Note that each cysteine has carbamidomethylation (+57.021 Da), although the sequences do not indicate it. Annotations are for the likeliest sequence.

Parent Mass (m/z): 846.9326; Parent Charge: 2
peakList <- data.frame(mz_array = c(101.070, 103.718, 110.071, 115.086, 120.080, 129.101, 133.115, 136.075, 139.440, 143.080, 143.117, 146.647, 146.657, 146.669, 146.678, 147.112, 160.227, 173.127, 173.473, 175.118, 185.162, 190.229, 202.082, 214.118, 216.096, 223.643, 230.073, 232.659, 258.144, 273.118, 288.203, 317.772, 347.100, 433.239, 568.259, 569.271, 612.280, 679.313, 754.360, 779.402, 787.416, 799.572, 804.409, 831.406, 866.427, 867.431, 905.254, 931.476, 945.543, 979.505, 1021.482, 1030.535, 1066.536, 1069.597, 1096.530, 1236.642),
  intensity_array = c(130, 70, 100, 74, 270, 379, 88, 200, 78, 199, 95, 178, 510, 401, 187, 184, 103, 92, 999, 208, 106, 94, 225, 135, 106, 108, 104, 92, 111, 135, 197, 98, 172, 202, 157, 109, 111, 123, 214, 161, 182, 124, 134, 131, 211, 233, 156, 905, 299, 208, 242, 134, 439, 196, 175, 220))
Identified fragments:
y1 147.112
y4 433.239
y7 779.402
y8 866.427
y9 979.505
y10 1066.536
y12 1236.642
b2 143.080
b3 214.118
y1-H2O 129.101
y2-NH3 258.144
b12-NH3 1096.530
a2 115.086
immonium Q 101.070
immonium F 120.080
y8 iso1 867.431
Sequences that fit:
  AAADQGLSLSAQFSAQK, 0.99
Mods: none; Molecular formula: C72H117N21O26; Precursor error: +1.6 ppm; Backbone bonds with an ion: 9 of 16; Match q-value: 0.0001; Observed mass: 1691.851 Da

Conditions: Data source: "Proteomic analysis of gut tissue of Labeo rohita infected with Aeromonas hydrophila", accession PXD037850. The sample derives from Labeo rohita. Recorded for this sample: material: intestine tissue; treatment: vehicle (PBS injection); time: 48 hours post infection. The proteins underwent trypsin digestion. The instrument in this experiment was Orbitrap Fusion; ions were fragmented by HCD.